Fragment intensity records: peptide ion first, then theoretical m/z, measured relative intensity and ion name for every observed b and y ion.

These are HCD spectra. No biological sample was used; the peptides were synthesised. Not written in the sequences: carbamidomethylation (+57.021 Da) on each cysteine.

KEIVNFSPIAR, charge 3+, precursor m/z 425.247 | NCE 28
175.119 4 y1
228.650 23 y4²⁺
246.156 4 y2
272.166 3 y5²⁺
292.674 2 b5²⁺
359.240 6 y3
366.208 2 b6²⁺
371.229 5 b3
409.724 3 b7²⁺
456.293 100 y4
470.297 6 b4
543.325 12 y5
584.340 23 b5
690.393 2 y6
731.409 20 b6
818.441 2 b7

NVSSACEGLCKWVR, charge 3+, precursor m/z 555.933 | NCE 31
175.119 9 y1
214.119 17 b2
274.187 4 y2
301.151 1 b3
374.700 1 y5²⁺
459.753 5 y7²⁺
460.267 12 y3
524.274 4 y8²⁺
588.362 6 y4
604.289 22 y9²⁺
639.808 20 y10²⁺
683.324 22 y11²⁺
726.840 100 y12²⁺
748.392 16 y5
776.374 3 y13²⁺
861.476 5 y6
918.498 26 y7
1047.540 14 y8
1207.571 8 y9
1278.608 4 y10

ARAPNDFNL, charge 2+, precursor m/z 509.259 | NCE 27
132.102 16 y1
228.146 7 b2
246.145 26 y2
299.183 7 b3
313.156 15 b6²⁺
386.690 15 b7²⁺
393.213 2 y3
396.235 1 b4
443.712 11 b8²⁺
510.278 16 b5
625.305 100 b6
719.336 2 y6
772.374 73 b7
790.373 3 y7
886.417 48 b8

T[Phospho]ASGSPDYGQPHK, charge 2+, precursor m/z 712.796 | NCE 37
147.113 7 y1
253.058 5 b2
284.172 19 y2
381.224 100 y3
471.227 31 y8²⁺
509.283 2 y4
514.743 3 y9²⁺
566.305 20 y5
729.368 39 y6
844.395 15 y7
941.448 79 y8
1028.480 12 y9
1085.501 15 y10
1172.533 6 y11
1243.570 2 y12

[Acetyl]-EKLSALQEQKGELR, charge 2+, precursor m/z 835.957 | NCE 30
175.119 16 y1
288.203 34 y2
300.155 15 b2
413.239 38 b3
417.246 4 y3
474.267 27 y4
494.265 2 y8²⁺
500.271 14 b4
550.807 3 y9²⁺
571.309 11 b5
586.325 4 y10²⁺
602.362 17 y5
629.841 18 y11²⁺
684.393 6 b6
686.383 27 y12²⁺
730.421 24 y6
750.431 46 y13²⁺
812.451 4 b7
859.463 37 y7
941.494 3 b8
987.522 64 y8
1069.552 2 b9
1100.606 58 y9
1171.643 48 y10
1197.647 4 b10
1258.675 100 y11
1371.759 30 y12
1383.711 9 b12
1496.796 3 b13
1499.854 2 y13

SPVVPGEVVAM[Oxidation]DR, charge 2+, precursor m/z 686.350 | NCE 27
175.119 1 y1
185.092 5 b2
284.160 48 b3
383.229 31 b4
495.240 16 y9²⁺
508.218 1 y4
544.774 6 y10²⁺
607.287 2 y5
642.834 1 y12²⁺
706.355 2 y6
892.419 4 y8
989.472 100 y9
1088.541 7 y10
1187.609 3 y11

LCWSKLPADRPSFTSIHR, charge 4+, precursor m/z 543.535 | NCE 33
175.119 10 y1
213.135 1 y3²⁺
274.122 14 b2
312.178 6 y2
380.709 2 y6²⁺
425.262 3 y3
460.201 3 b3
461.909 15 y12³⁺
512.294 8 y4
536.268 1 b9²⁺
542.302 3 y14³⁺
547.233 2 b4
550.802 9 y9²⁺
571.313 2 y15³⁺
608.315 4 y10²⁺
613.342 3 y5
633.339 7 y16³⁺
643.834 15 y11²⁺
666.340 2 b17³⁺
675.328 8 b5
686.683 16 y17³⁺
692.360 100 y12²⁺
748.902 20 y13²⁺
760.410 1 y6
779.895 2 b13²⁺
788.412 5 b6
812.950 7 y14²⁺
847.442 2 y7
856.466 16 y15²⁺
873.935 1 b15²⁺
944.495 4 y8